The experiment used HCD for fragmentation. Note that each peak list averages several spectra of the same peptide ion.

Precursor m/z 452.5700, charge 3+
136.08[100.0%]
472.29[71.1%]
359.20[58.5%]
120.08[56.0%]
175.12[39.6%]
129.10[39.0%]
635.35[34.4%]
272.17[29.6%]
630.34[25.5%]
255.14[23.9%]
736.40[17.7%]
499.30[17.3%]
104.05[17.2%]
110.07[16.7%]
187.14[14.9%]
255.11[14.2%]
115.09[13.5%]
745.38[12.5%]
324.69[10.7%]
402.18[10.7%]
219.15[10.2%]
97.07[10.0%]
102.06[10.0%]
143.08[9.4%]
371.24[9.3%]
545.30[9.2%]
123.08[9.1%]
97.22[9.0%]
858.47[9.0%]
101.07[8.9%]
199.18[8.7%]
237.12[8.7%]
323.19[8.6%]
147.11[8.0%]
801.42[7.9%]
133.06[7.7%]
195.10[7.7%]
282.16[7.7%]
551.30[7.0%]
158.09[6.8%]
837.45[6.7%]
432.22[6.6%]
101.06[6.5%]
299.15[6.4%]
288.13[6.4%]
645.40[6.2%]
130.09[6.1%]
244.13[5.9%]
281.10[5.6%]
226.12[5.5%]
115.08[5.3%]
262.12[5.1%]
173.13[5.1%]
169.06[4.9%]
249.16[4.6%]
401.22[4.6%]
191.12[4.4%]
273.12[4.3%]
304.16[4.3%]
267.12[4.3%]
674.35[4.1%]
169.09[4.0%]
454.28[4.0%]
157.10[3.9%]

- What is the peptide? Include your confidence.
  NGTFVTTYLSPR (confidence 99%)

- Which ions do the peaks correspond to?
  m/z 175.12: y1 +R
m/z 272.17: y2 +P
m/z 359.20: y3 +S
m/z 472.29: y4 +L
m/z 635.35: y5 +Y
m/z 736.40: y6 +T
m/z 837.45: y7 +T
m/z 273.12: b3 +NGT
m/z 158.09: y1-NH3
m/z 255.14: y2-NH3
m/z 454.28: y4-H2O
m/z 255.11: b3-H2O
m/z 402.18: b4-H2O
m/z 120.08: imm. F
m/z 136.08: imm. Y

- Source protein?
  Phosphatidylserine decarboxylase proenzyme (psd, P0A8K1), residues 130 to 141.

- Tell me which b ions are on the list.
  b3.